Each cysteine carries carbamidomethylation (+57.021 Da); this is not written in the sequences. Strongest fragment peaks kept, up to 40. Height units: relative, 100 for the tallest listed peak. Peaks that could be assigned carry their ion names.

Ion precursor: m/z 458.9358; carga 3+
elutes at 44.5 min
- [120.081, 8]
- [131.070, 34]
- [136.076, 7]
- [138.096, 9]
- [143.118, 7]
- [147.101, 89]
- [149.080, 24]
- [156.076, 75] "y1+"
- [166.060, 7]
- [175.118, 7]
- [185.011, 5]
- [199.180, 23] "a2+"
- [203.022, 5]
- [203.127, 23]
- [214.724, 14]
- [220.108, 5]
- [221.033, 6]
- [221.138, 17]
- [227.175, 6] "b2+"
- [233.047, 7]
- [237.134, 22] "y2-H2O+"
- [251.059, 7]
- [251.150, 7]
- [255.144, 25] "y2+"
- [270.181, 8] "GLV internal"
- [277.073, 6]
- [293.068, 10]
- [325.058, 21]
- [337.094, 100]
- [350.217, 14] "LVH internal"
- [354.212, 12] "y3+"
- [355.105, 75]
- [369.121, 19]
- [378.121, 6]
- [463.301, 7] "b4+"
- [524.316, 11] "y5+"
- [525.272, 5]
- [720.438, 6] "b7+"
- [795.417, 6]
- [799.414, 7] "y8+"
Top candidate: LLVHLSGMGLVVH
Match confidence: 0.99
Could also be: nothing close
Molecular formula: C63H107N17O15S
Matched intensity: 29%
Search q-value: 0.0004
Source protein: Mucin-2 (Fcgbpl1, E9PVG8)
Organism: Mus musculus
Cleavage: one end was not made by the enzyme

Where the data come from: Taxonomy: Mus musculus. The study compares the proteome of small extracellular vesicles isolated from orthotopic prostate tumours in nude mice with those from normal prostate tissue, to find metabolic changes linked to prostate cancer. Tumours came from implanted luciferase-labelled prostate cancer cells, and tissues were harvested after four weeks. Sample details: material: prostate tissue small extracellular vesicles; extract: ultracentrifugation with iodixanol density cushion. Protein digestion was performed with trypsin. MS/MS on Q Exactive HF, fragmentation by HCD.